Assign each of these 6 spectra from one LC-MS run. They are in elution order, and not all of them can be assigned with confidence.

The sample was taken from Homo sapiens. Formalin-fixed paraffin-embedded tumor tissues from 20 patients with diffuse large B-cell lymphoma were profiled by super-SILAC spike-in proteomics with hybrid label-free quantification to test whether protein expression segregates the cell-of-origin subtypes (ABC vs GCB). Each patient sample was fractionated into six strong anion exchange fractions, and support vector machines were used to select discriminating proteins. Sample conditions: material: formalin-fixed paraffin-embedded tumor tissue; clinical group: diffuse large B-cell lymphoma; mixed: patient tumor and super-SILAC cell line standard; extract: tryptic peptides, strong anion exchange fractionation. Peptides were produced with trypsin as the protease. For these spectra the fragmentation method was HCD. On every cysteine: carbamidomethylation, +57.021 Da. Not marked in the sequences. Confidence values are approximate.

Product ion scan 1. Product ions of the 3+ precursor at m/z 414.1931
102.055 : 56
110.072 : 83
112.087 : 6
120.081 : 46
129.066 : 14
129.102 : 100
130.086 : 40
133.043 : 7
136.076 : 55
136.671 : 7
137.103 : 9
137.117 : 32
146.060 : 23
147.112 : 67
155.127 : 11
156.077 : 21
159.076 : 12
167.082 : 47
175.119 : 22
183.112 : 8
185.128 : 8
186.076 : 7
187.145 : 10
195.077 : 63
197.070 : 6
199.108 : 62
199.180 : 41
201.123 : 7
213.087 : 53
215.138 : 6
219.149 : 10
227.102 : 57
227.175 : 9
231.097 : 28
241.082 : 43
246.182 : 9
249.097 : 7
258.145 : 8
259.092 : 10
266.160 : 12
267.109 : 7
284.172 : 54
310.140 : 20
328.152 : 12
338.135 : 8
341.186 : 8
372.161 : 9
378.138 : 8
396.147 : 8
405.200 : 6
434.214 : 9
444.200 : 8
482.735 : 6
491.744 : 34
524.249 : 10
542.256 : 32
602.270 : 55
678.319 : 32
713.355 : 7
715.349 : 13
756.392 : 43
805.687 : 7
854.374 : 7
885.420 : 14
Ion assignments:
- y(1), 147.112
- y(2), 284.172
- y(4), 542.256
- y(6), 756.392
- y(7), 885.420
- y(8)++, 491.744
- b(2), 259.092
- y(1)-H2O, 129.102
- y(1)-NH3, 130.086
- y(2)-H2O, 266.160
- y(4)-H2O, 524.249
- y(7)-H2O++, 434.214
- y(8)-H2O++, 482.735
- b(2)-H2O, 241.082
- b(3)-H2O, 338.135
- a(1), 102.055
- a(2), 231.097
- a(3), 328.152
- imm H, 110.072
First choice: EEPETIEEHK
P(correct): 0.99
Modifications: none
Theoretical neutral mass: 1239.5619 Da
Precursor mass error: -3.6 ppm
Intensity explained: 43%
Source protein: Inositol 1,4,5-triphosphate receptor associated 2 (IRAG2, Q12912)
Protein's organism: Homo sapiens

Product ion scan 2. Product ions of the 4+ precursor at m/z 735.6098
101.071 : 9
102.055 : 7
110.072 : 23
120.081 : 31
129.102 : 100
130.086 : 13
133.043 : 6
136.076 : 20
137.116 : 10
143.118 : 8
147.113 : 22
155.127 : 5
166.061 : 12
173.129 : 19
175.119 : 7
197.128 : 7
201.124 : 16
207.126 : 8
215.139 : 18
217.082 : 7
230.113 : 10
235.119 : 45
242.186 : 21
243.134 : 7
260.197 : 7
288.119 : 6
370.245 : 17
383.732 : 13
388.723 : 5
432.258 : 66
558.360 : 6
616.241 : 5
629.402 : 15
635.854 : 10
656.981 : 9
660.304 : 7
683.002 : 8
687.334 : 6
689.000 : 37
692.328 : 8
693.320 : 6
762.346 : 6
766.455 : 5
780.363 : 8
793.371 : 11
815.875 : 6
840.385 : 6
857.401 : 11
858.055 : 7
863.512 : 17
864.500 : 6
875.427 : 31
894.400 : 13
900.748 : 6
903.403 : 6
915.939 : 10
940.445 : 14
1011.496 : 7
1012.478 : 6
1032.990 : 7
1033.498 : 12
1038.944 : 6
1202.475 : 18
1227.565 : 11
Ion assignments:
- y(1), 147.113
- y(2), 260.197
- y(6), 558.360
- y(7), 629.402
- y(8), 766.455
- y(8)++, 383.732
- y(9), 863.512
- y(9)++, 432.258
- y(15)++, 815.875
- y(17)++, 915.939
- y(19)++, 1032.990
- y(19)+++, 689.000
- y(24)+++, 857.401
- b(2), 242.186
- b(3), 370.245
- b(8), 875.427
- b(18)++, 1038.944
- y(1)-H2O, 129.102
- y(1)-NH3, 130.086
- internal SL-CO, 173.129
- internal SL, 201.124
- internal PH-CO, 207.126
- internal LE-CO, 215.139
- internal QT, 230.113
- internal PH, 235.119
- internal LE, 243.134
- internal PHSLEE, 693.320
- imm Q, 101.071
- imm E, 102.055
- imm H, 110.072
- imm F, 120.081
- imm C(cam), 133.043
- y(19)++ M+1, 1033.498
First choice: LKQTMASDPHSLEEFCSDPHAVAGALK
P(correct): 0.90
Modifications: only the fixed ones
Theoretical neutral mass: 2938.3953 Da
Precursor mass error: +5.0 ppm
Intensity explained: 70%

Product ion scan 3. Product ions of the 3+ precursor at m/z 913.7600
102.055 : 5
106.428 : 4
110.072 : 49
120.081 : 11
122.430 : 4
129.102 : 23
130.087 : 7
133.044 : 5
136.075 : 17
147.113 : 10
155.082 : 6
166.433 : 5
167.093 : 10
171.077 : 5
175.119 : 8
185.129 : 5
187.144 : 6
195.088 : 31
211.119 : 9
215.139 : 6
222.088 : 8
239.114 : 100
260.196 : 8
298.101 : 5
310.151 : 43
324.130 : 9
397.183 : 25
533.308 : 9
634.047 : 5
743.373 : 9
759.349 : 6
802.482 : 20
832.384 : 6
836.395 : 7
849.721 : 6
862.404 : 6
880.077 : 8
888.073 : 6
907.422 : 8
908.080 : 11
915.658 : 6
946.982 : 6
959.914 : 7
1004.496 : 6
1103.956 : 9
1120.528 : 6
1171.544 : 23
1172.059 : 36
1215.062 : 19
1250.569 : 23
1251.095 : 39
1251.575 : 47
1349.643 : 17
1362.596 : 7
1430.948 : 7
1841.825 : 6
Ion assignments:
- y(1), 147.113
- y(2), 260.196
- y(3)++, 187.144
- y(4), 533.308
- y(7), 802.482
- y(13)++, 743.373
- y(20)++, 1171.544
- y(21)++, 1215.062
- y(22)++, 1250.569
- b(2), 239.114
- b(3), 310.151
- b(4), 397.183
- y(1)-H2O, 129.102
- y(1)-NH3, 130.087
- a(2), 211.119
- precursor-H2O+++, 907.422
- imm E, 102.055
- imm H, 110.072
- imm C(cam), 133.044
- imm Y, 136.075
First choice: THASPADLCHYHSQESDGLVCLLK via the M+1 peak
P(correct): 0.90
Modifications: only the fixed ones
Theoretical neutral mass: 2737.2588 Da
Intensity explained: 52%
Source protein: Tyrosine-protein kinase SYK (SYK, P43405)
Protein's organism: Homo sapiens

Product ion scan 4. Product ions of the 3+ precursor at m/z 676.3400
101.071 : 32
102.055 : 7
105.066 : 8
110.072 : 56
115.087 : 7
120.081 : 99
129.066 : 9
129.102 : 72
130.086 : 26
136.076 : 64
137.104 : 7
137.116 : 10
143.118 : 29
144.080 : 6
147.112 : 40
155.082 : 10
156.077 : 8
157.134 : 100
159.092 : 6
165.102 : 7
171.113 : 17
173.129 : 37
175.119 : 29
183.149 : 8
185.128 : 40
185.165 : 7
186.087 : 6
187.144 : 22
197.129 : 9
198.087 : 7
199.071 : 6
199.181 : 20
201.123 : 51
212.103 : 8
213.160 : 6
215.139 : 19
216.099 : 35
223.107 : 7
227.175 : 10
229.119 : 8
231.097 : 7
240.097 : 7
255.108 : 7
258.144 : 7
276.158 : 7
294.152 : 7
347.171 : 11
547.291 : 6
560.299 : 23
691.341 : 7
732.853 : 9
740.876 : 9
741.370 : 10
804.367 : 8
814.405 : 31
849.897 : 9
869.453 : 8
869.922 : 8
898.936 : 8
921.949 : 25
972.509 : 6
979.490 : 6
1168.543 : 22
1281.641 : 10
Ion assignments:
- y(1), 147.112
- y(2), 276.158
- y(5), 560.299
- y(7), 804.367
- y(10), 1168.543
- y(11), 1281.641
- y(13)++, 740.876
- y(14)++, 814.405
- y(16)++, 921.949
- b(2), 185.128
- b(5), 547.291
- y(1)-H2O, 129.102
- y(1)-NH3, 130.086
- y(2)-H2O, 258.144
- y(15)-NH3++, 869.922
- a(2), 157.134
- internal LS-CO, 173.129
- internal SQ-H2O, 198.087
- internal IL-CO, 199.181
- internal LS, 201.123
- internal SQ, 216.099
- internal IL, 227.175
- internal FQA, 347.171
- imm Q, 101.071
- imm E, 102.055
- imm H, 110.072
- imm F, 120.081
First choice: ALSQFQAILNHEN[Deamidated]GNLEK
P(correct): 0.90
Modifications: deamidation on N13
Theoretical neutral mass: 2026.0120 Da
Precursor mass error: -6.8 ppm
Intensity explained: 66%
Source protein: TRPM8 channel-associated factor 2 (TCAF2, A6NFQ2)
Protein's organism: Homo sapiens

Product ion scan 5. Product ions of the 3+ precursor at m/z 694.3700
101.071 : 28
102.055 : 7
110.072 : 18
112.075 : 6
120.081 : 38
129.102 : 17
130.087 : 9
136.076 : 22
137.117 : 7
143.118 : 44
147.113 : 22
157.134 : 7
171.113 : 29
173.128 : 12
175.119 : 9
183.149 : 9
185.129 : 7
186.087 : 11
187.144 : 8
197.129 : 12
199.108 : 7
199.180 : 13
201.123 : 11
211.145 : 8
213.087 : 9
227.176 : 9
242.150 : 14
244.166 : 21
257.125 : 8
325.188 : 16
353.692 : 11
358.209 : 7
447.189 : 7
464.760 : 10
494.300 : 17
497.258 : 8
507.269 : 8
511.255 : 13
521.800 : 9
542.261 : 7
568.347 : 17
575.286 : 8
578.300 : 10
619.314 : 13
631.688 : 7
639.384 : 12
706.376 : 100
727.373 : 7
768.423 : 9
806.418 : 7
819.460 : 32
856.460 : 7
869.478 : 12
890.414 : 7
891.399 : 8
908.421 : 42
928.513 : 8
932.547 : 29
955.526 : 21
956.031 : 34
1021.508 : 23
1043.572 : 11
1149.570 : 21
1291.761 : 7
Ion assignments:
- y(1), 147.113
- y(4), 494.300
- y(6), 706.376
- y(6)++, 353.692
- y(7), 819.460
- y(8), 932.547
- y(15)++, 856.460
- b(2), 186.087
- b(3), 257.125
- b(5), 507.269
- b(6), 578.300
- b(9), 908.421
- b(10), 1021.508
- b(10)++, 511.255
- b(11), 1149.570
- b(11)++, 575.286
- y(1)-H2O, 129.102
- y(1)-NH3, 130.087
- y(9)-NH3, 1043.572
- y(9)-H2O++, 521.800
- b(9)-H2O, 890.414
- b(9)-NH3, 891.399
- internal AL-CO, 157.134
- internal SL-CO, 173.128
- internal IP-CO, 183.149
- internal AL, 185.129
- internal II-CO, 199.180
- internal SL, 201.123
- internal IP, 211.145
- internal PD, 213.087
- internal II, 227.176
- internal LQ, 242.150
- internal PDFS, 447.189
- imm Q, 101.071
- imm H, 110.072
- imm F, 120.081
First choice: ANALHATNN[Deamidated]LQIIPDFSLK
P(correct): 0.50
Other contenders: ANALHATN[Deamidated]NLQIIPDFSLK (prob. 0.50)
Source protein: Rabankyrin-5 (ANKFY1, Q9P2R3)
Protein's organism: Homo sapiens

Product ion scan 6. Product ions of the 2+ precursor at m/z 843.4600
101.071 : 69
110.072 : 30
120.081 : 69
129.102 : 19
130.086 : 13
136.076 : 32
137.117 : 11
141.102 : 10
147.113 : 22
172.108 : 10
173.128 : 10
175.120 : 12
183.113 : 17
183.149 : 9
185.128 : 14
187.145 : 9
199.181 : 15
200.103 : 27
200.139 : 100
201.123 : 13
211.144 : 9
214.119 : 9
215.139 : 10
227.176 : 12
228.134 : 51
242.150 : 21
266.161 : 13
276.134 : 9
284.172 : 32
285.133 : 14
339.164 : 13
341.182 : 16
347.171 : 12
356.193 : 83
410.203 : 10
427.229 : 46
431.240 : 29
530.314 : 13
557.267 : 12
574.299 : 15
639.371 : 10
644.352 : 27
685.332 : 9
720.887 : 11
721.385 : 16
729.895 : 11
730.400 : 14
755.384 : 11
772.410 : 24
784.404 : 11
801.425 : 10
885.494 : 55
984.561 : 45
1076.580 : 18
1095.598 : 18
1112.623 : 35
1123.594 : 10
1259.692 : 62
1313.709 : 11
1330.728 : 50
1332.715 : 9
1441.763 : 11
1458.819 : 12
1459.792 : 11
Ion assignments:
- y(1), 147.113
- y(2), 284.172
- y(3), 431.240
- y(4), 530.314
- y(5), 644.352
- y(6), 772.410
- y(7), 885.494
- y(8), 984.561
- y(9), 1112.623
- y(10), 1259.692
- y(11), 1330.728
- y(12)++, 729.895
- b(2), 228.134
- b(3), 356.193
- b(4), 427.229
- b(5), 574.299
- b(7), 801.425
- y(1)-H2O, 129.102
- y(1)-NH3, 130.086
- y(2)-H2O, 266.161
- y(6)-NH3, 755.384
- y(9)-NH3, 1095.598
- y(11)-NH3, 1313.709
- y(12)-NH3, 1441.763
- y(12)-NH3++, 721.385
- b(3)-NH3, 339.164
- b(4)-NH3, 410.203
- b(5)-NH3, 557.267
- b(6)-NH3, 685.332
- b(7)-NH3, 784.404
- a(2), 200.139
- internal QA-CO, 172.108
- internal QA, 200.103
- internal NV, 214.119
- internal LQ, 242.150
- internal FQ, 276.134
- internal FH, 285.133
- internal QAF, 347.171
- imm Q, 101.071
- imm H, 110.072
- imm F, 120.081
- y(12)++ M+1, 730.400
First choice: NLQAFQVLQNVFHK
P(correct): 0.99
Modifications: none
Theoretical neutral mass: 1684.9049 Da
Precursor mass error: +0.3 ppm
Intensity explained: 80%
Source protein: WD repeat- and FYVE domain-containing protein 4 (WDFY4, Q6ZS81)
Protein's organism: Homo sapiens